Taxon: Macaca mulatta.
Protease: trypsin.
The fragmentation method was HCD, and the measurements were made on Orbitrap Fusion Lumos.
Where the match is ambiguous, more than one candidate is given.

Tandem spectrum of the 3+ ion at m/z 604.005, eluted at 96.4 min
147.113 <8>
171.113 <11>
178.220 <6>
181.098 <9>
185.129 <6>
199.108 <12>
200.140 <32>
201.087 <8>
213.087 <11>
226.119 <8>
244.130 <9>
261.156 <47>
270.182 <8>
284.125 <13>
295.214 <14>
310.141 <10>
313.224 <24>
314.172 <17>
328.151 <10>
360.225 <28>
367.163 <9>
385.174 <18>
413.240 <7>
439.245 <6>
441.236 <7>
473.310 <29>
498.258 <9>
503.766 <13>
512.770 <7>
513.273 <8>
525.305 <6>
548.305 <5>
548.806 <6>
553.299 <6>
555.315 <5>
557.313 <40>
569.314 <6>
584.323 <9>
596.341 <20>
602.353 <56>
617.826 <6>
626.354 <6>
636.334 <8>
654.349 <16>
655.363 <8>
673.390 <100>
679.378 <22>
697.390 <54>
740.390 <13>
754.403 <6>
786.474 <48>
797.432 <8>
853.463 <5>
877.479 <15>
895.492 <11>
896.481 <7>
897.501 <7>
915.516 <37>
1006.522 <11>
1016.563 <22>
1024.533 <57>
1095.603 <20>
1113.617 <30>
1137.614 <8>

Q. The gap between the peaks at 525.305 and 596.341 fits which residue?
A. Gap of 71.036 observed, consistent with residue mass 71.037 for alanine (A).

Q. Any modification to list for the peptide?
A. Negative.

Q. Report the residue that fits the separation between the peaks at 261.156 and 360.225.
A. Subtraction gives 99.069, which matches the residue mass of valine (V) (99.068).

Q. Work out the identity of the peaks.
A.
m/z 147.11: y1 +K
m/z 261.16: y2 +N
m/z 360.23: y3 +V
m/z 473.31: y4 +L
m/z 602.35: y5 +E
m/z 673.39: y6 +A
m/z 786.47: y7 +L
m/z 915.52: y8 +E
m/z 1016.56: y9 +T
m/z 1113.62: y10 +P
m/z 557.31: y10^2
m/z 200.14: b2 +AK
m/z 313.22: b3 +L
m/z 525.31: b5 +PD
m/z 596.34: b6 +A
m/z 697.39: b7 +T
m/z 895.49: b9 +PT
m/z 1024.53: b10 +E
m/z 512.77: b10^2
m/z 1137.61: b11 +L
m/z 569.31: b11^2
m/z 244.13: y2-17
m/z 897.50: y8-18
m/z 1095.60: y10-18
m/z 548.31: y10-18^2
m/z 740.39: y14-18^2
m/z 797.43: y15-17^2
m/z 295.21: b3-18
m/z 679.38: b7-18
m/z 877.48: b9-18
m/z 439.25: b9-18^2
m/z 1006.52: b10-18
m/z 503.77: b10-18^2
m/z 171.11: int(TP-28)
m/z 181.10: int(TP-18)
m/z 185.13: int(LA)
m/z 199.11: int(TP)
m/z 201.09: int(AE)
m/z 213.09: int(PD)
m/z 284.13: int(PDA)
m/z 310.14: int(PTE-18)
m/z 314.17: int(ELA)
m/z 328.15: int(PTE)
m/z 385.17: int(PDAT)
m/z 413.24: int(AELV)
m/z 441.24: int(PTEL)
m/z 513.27: b10^2 iso1
m/z 548.81: y10-18^2 iso1

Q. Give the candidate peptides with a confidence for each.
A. AKLPDATPTELAELVNK
Match confidence: 0.99

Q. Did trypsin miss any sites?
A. Total missed: 1 (after K2).

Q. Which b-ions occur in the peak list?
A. b2, b3, b5, b6, b7, b9, b10 and b11.

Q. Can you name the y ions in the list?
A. y1, y2, y3, y4, y5, y6, y7, y8, y9 and y10.

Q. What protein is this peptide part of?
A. Vitamin D-binding protein (GC, F6WR51), residues 444 to 460.